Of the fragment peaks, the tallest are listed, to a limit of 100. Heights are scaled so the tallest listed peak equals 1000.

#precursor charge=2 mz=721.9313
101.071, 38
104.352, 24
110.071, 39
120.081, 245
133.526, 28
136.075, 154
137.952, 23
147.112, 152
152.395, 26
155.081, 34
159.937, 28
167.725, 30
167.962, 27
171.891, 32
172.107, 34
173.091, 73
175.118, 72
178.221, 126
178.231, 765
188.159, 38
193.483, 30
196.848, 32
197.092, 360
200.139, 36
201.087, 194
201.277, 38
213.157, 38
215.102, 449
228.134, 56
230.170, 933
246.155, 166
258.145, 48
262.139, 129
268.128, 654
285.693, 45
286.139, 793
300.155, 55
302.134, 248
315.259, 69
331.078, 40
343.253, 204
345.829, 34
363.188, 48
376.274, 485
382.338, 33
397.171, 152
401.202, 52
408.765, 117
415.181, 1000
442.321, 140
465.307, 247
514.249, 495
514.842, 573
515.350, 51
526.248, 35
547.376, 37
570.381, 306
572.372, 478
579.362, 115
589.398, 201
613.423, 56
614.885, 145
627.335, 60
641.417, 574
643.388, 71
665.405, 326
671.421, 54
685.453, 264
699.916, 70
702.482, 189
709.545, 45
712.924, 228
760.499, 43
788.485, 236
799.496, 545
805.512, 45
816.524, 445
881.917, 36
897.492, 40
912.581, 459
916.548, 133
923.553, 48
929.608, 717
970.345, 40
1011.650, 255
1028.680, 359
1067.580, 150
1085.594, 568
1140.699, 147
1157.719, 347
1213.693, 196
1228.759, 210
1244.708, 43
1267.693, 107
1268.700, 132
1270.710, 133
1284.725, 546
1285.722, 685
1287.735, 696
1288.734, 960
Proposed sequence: [Acetyl]-ATAEVLNIGRK[TMT6plex] (confidence 99%)
Monoisotopic mass: 1441.8456 Da
Mass error: +1.7 ppm
Matched intensity: 59%
Bonds covered: 9 of 10
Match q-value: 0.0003
Precursor neutral mass: 1441.848 Da
Fragment ions: 415.181 b4 | 230.170 cleaved tag | 286.139 b3 | 929.608 y6 | 268.128 b3-H2O | 514.842 y7 2+ | 799.496 y5-NH3 | 514.249 b5 | 376.274 y1 | 572.372 y3-NH3 | 912.581 y6-NH3 | 215.102 b2 | 816.524 y5 | 197.092 b2-H2O | 1028.680 y7 | 1157.719 y8 | 665.405 y10 2+ | 685.453 y4-NH3 | 1011.650 y7-NH3 | 302.134 TAE internal | 465.307 y6 2+ | 712.924 prec-H2O 2+ | 1228.759 y9 | 589.398 y3 | 201.087 AE internal | 702.482 y4 | 397.171 b4-H2O | 1067.580 b10 | 1140.699 y8-NH3 | 614.885 y9 2+ | 408.765 y5 2+ | 579.362 y8 2+ | 173.091 TA internal | 627.335 b6 | 228.134 LN internal | 300.155 AEV internal | 401.202 TAEV internal | 515.350 y2-NH3 | 258.145 a3 | 200.139 LN-CO internal | 155.081 TA-H2O internal

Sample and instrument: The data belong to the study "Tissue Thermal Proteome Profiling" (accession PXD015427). Sample species: Rattus norvegicus. Proteins were cut into peptides with trypsin. The spectra come from Q Exactive, and fragmentation was by HCD.